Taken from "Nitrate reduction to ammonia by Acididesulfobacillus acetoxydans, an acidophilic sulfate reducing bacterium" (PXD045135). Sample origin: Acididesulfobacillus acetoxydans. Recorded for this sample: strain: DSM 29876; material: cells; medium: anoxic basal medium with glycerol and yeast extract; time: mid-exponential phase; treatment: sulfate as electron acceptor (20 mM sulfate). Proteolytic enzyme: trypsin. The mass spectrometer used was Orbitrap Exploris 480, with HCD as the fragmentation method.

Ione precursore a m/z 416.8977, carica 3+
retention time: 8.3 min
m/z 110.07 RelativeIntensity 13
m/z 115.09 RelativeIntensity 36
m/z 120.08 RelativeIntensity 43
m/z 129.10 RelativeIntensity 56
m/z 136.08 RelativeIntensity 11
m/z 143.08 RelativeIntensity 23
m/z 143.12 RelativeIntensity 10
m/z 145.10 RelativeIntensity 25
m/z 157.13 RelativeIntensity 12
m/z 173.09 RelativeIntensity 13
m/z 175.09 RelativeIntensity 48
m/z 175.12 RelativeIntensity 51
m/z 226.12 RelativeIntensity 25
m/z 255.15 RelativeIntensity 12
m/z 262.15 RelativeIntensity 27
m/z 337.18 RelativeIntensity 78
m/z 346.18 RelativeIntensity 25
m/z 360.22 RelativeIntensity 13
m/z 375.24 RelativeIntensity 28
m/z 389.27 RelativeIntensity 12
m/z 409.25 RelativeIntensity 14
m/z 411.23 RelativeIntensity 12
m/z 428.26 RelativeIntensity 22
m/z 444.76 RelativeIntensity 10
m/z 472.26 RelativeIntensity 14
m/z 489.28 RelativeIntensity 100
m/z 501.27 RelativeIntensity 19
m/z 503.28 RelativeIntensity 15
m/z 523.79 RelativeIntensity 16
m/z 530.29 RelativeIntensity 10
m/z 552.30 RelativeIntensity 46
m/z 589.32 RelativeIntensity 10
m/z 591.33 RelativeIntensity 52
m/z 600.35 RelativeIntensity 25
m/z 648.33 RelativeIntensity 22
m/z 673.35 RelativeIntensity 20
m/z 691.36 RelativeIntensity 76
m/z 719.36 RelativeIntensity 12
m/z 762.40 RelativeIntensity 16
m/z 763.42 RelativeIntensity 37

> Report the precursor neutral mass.
1247.671 Da, calculated as (m/z − 1.00728) × 3.

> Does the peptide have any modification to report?
No modifications to list.

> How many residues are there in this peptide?
Number of residues: 11.

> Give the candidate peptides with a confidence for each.
ATANKYVQTPR
How sure: 0.99

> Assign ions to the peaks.
| m/z | ion |
|---|---|
| 175.12 | y1 |
| 501.27 | y4 |
| 600.35 | y5 |
| 763.42 | y6 |
| 503.28 | y8^2 |
| 589.32 | y10^2 |
| 173.09 | b2 |
| 255.15 | y2-NH3 |
| 530.29 | y9-NH3^2 |
| 226.12 | b3-H2O |
| 145.10 | a2 |
| 136.08 | immonium Y |

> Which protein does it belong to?
DNA-directed RNA polymerase (DEACI_0314, A0A8S0XUS4), residues 367 to 377.

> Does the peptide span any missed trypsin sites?
Uncut after K5; total 1.

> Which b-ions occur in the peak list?
b2.